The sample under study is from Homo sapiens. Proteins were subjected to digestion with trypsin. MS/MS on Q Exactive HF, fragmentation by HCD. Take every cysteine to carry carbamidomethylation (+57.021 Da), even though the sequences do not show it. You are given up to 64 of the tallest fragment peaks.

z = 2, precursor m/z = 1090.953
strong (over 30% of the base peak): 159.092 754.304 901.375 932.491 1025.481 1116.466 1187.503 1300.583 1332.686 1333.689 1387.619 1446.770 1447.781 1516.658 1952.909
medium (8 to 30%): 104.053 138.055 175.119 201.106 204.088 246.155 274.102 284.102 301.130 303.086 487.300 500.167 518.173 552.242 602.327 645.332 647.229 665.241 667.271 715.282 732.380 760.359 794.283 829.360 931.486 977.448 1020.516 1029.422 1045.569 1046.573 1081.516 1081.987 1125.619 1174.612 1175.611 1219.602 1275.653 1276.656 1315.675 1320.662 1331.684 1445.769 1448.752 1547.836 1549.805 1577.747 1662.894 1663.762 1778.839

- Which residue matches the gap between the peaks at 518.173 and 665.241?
  A gap of 147.068 fits phenylalanine (F), residue mass 147.068.

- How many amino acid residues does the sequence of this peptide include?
  Its length is 20 residues.

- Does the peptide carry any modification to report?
  No.

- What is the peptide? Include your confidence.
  {"SGEEDFESLASQFSDCSSAK": "99%"}

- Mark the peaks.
  274.102 -> b3; 500.167 -> b5-H2O; 518.173 -> b5; 552.242 -> y5; 647.229 -> b6-H2O; 665.241 -> b6; 667.271 -> y6; 754.304 -> y7; 794.283 -> b7; 901.375 -> y8; 1029.422 -> y9; 1116.466 -> y10; 1187.503 -> y11; 1300.583 -> y12; 1387.619 -> y13; 1516.658 -> y14

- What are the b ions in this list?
  b3, b5, b6 and b7.

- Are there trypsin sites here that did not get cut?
  Count: 0.